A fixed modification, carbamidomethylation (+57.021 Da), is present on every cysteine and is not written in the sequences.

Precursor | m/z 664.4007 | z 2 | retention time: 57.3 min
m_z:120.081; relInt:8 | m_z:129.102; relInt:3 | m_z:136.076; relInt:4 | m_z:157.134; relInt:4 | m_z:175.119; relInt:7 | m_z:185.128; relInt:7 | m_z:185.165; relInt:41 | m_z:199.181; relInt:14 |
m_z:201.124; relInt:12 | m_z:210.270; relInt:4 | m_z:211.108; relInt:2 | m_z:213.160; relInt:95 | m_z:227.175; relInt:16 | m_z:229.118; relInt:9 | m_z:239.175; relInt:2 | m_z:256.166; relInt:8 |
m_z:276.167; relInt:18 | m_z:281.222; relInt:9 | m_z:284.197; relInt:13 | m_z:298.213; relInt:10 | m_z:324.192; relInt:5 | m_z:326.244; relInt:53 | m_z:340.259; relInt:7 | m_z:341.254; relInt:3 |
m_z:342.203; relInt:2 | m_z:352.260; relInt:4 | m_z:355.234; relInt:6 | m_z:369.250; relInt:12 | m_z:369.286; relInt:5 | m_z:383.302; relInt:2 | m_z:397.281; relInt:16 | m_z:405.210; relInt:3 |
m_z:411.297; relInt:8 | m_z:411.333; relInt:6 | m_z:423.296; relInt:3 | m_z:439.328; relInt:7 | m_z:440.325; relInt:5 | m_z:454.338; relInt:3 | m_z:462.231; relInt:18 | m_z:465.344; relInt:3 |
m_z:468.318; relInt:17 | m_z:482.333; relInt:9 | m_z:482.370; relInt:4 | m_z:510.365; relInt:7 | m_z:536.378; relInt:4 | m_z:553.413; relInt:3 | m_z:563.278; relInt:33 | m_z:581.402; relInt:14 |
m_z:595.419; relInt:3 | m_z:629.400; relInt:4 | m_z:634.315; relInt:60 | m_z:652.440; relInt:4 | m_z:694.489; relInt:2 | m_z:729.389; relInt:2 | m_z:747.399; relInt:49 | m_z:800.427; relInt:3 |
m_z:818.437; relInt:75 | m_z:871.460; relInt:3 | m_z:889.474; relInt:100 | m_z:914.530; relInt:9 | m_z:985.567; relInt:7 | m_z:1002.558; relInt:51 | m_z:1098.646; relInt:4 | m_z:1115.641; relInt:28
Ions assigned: y9 = 889.474; b2 = 213.160; y8 = 818.437; y6 = 634.315; b3 = 326.244; y10 = 1002.558; y7 = 747.399; a2 = 185.165; y5 = 563.278; y11 = 1115.641; y2 = 276.167; y4 = 462.231; internal LL = 227.175; internal LL-CO = 199.181; b6 = 581.402; internal LLAA = 369.250; internal LLA = 298.213; internal LLLA = 411.297; internal LAA = 256.166; internal LA = 185.128; b4 = 439.328; y1 = 175.119; b5 = 510.365; internal LLL = 340.259; a4 = 411.333; a5 = 482.370; internal LA-CO = 157.134; y3 = 405.210; y8-H2O = 800.427; y9-H2O = 871.460; b7 = 694.489; y7-H2O = 729.389
Hits:
#1 VLLLAALATGETR - 99%
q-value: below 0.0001
Source protein: 3-phosphoshikimate 1-carboxyvinyltransferase (aroA, Q0KDH9)
Apparently also in the isolation window: EVLAGDIAAAVGLK (2+), giving b2 = 229.118; b3 = 342.203; y7 = 629.400; y10 = 914.530; y11 = 985.567; y12 = 1098.646

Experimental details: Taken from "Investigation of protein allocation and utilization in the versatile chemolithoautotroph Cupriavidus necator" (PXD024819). The sample under study is from Cupriavidus necator H16. Bead-beating lysis in urea/TEAB, DTT reduction, chloroacetamide alkylation, Lys-C and trypsin digestion, SPE cleanup; nanoLC C18 (50 cm) 90 min gradient on Q Exactive HF, data-dependent top-8 acquisition, label-free. Sample details: strain: H16 (DSM 428); genome: GCA_000009285.2; material: whole cells; setting: chemostat steady state; medium: minimal medium, ammonium limitation (fructose carbon source); dilution rate: 0.20 per hour. Protein cleavage by trypsin. Run on Q Exactive HF, fragmented with HCD.